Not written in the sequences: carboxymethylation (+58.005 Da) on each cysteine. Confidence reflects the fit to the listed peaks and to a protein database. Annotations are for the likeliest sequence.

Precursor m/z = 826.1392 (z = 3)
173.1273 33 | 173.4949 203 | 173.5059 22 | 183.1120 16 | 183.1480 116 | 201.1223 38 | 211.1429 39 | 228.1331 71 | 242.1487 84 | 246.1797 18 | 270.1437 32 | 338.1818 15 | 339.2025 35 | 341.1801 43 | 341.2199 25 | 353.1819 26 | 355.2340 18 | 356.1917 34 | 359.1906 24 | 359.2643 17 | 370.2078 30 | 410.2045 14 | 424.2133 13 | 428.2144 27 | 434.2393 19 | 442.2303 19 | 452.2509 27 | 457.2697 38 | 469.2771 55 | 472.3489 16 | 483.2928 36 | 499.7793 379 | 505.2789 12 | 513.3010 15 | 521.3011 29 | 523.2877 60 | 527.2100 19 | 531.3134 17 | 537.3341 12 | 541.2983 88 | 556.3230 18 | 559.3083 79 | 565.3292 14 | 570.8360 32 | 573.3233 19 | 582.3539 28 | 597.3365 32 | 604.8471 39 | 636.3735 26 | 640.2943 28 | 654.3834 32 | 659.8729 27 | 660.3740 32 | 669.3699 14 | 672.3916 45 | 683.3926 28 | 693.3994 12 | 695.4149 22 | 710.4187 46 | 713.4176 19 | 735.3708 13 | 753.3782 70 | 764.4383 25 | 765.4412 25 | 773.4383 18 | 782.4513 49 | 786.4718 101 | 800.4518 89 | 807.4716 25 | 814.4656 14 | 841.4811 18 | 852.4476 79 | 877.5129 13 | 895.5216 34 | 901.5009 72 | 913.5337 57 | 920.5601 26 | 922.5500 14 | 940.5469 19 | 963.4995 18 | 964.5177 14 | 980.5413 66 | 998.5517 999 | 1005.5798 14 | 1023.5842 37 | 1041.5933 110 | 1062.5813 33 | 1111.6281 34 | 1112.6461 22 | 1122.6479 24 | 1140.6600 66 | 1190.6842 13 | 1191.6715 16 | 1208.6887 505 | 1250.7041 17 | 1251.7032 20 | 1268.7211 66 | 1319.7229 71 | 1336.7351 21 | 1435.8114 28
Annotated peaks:
- a(2), 173.1273
- b(2)-H2O, 183.1120
- internal PL-CO, 183.1480
- b(2), 201.1223
- internal PL, 211.1429
- internal QV, 228.1331
- internal LQ, 242.1487
- y(2), 246.1797
- b(3)-H2O, 270.1437
- internal QPL, 339.2025
- b(4)-H2O, 341.1801
- internal LQV, 341.2199
- internal ILQ, 355.2340
- internal QVQ, 356.1917
- b(4), 359.1906
- y(3), 359.2643
- internal QLQ, 370.2078
- b(5)-H2O, 428.2144
- internal QLQV, 469.2771
- y(4), 472.3489
- internal LQLQ, 483.2928
- y(9)^2+, 499.7793
- internal PN(deam)GQE, 527.2100
- a(6), 531.3134
- b(6)-H2O, 541.2983
- y(10)^2+, 556.3230
- b(6), 559.3083
- y(11)^2+, 604.8471
- internal PN(deam)GQEL, 640.2943
- b(7)-H2O, 654.3834
- y(12)-H2O^2+, 659.8729
- y(12)-H2O^2+ isotope, 660.3740
- b(7), 672.3916
- y(14)-H2O^2+, 773.4383
- y(7), 786.4718
- b(8), 800.4518
- b(9)-H2O, 895.5216
- y(8), 901.5009
- b(9), 913.5337
- y(9)-H2O, 980.5413
- y(9), 998.5517
- b(10)-H2O, 1023.5842
- b(10), 1041.5933
- y(10), 1111.6281
- b(11)-H2O, 1122.6479
- b(11), 1140.6600
- y(11)-H2O, 1190.6842
- y(11)-NH3, 1191.6715
- y(11), 1208.6887
- b(12)-H2O, 1250.7041
- b(12)-NH3, 1251.7032
- b(12), 1268.7211
- y(12)-NH3, 1319.7229
- y(12), 1336.7351
- y(13), 1435.8114
Peptide candidates:
1) VTSASILQLQVQPLPN(deam)GQELLVK	very strong, 99%
Modifications: deamidation on N16 | Theoretical neutral mass: 2475.3948 Da | Precursor error: +0.4 ppm | Explained intensity: 76% | Bonds covered: 16 of 22 | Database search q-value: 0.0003 | Source protein: BPI fold containing family B member 1 (BPIFB1, A0A4X1T1S8) | Position in protein: 86-108 | Order taken from the database: V1-T2, S3-A4, S5-I6, G17-E19, V22-K23

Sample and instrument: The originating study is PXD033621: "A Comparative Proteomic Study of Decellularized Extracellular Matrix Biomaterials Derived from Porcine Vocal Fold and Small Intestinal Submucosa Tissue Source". The sample derives from Sus scrofa. Experimental condition: material: vocal fold; treatment: decellularized. Cleaved with trypsin. The peptides were measured on Orbitrap Fusion.